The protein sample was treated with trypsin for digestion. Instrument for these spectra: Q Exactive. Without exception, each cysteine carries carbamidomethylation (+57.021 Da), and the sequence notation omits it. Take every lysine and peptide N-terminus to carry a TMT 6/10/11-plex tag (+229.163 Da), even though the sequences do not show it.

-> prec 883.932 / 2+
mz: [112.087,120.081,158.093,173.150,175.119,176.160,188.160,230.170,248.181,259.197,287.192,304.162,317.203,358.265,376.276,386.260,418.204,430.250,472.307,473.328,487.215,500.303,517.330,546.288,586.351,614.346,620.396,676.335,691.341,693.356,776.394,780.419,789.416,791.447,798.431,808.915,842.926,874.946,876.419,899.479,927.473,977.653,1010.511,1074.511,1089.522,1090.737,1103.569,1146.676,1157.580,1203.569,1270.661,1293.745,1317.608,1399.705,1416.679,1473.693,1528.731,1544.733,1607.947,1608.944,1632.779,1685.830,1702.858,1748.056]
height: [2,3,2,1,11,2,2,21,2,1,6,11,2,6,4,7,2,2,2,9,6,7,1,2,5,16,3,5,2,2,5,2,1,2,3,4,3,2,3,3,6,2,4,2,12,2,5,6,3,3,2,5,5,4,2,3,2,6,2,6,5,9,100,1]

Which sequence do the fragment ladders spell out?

The precursor is at m/z 883.932, its charge is 2+, and its neutral mass is 1765.849 Da.

y ladder, read from the C-terminal end, beginning with water plus a proton (19.018):
y1 175.119: +156.101 = R
y2 304.162: +129.043 = E
y4 546.288: +242.126 = a gap consistent with E + L/I
y5 693.356: +147.068 = F
End of the y ladder to MH+: 1073.50 = a gap, left open

Beginning at a proton (1.007), read the b ions from the N-terminus:
b1 287.192: +286.185 = G with the terminal +229.16
b2 386.260: +99.068 = V
b3 500.303: +114.043 = N
b4 614.346: +114.043 = N
b6 798.431: +184.085 = a gap consistent with P + S
b7 927.473: +129.042 = E
b8 1074.511: +147.038 = M(+15.99)

Together the steps give GVNN<184.085>EM[Oxidation]F<242.126>ER, with each open stretch written as its mass.

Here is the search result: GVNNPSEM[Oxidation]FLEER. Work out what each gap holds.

184.085 Da is PS, whose residues add up to 184.085.
242.126 Da is LE, whose residues add up to 242.127.
The peptide's calculated mass is 1765.851 Da.

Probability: 0.99
Assignments: 112.087 (imm. R-NH3); 120.081 (imm. F); 158.093 (y1-NH3); 175.119 (y1); 230.170 (intact tag); 259.197 (a1); 287.192 (b1); 304.162 (y2); 358.265 (a2); 386.260 (b2); 472.307 (a3); 500.303 (b3); 546.288 (y4); 586.351 (a4); 614.346 (b4); 676.335 (y5-NH3); 693.356 (y5); 776.394 (y6-CH4SO); 780.419 (b6-H2O); 798.431 (b6); 899.479 (a7); 927.473 (b7); 1010.511 (b8-CH4SO); 1074.511 (b8); 1089.522 (y9-CH4SO); 1157.580 (b9-CH4SO); 1203.569 (b9-H2O); 1270.661 (b10-CH4SO); 1317.608 (y11-CH4SO); 1399.705 (b11-CH4SO); 1416.679 (y12-CH4SO)